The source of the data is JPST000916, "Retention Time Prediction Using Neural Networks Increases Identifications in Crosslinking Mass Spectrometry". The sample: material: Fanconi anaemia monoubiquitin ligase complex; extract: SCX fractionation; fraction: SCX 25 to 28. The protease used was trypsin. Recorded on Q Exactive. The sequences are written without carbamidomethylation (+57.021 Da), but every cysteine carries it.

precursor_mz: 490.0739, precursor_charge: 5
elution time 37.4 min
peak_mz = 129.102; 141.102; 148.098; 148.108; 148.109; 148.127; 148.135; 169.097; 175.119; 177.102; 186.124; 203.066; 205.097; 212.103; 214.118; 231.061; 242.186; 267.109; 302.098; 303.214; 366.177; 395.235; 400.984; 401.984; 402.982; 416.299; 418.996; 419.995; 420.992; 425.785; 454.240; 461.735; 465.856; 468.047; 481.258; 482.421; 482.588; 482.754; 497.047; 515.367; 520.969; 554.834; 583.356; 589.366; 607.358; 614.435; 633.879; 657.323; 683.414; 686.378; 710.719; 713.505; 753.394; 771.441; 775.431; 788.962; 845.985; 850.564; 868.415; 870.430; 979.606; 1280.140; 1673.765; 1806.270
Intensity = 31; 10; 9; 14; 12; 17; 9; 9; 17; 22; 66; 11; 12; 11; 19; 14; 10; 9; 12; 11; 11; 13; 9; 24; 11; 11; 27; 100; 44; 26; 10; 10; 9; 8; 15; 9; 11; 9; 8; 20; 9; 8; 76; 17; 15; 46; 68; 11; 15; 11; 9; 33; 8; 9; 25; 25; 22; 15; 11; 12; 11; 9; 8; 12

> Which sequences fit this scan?
NVDDALKNPNVTSVEHVVVLKR
Reliability: 99%

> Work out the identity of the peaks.
* 583.356 = y10^2+
* 633.879 = y11^2+
* 186.124 = a2
* 614.435 = y5
* 713.505 = y6
* 425.785 = y7^2+
* 788.962 = y14^2+
* 845.985 = y15^2+
* 515.367 = y4
* 214.118 = b2
* 175.119 = y1
* 850.564 = y7
* 683.414 = y12^2+
* 231.061 = int DD
* 302.098 = int DDA
* 870.430 = b8
* 303.214 = y2
* 203.066 = int DD-CO
* 416.299 = y3
* 979.606 = y8
* 366.177 = int VEH
* 212.103 = int NP
* 454.240 = int KNPN
* 242.186 = int LK
* 267.109 = int EH

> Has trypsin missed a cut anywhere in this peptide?
The enzyme failed to cut after K7 and K21, giving a count of 2.

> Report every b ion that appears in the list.
b2 and b8.

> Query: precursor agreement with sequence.
The theoretical value, m/z 490.0741, yields a relative error of -0.3 ppm.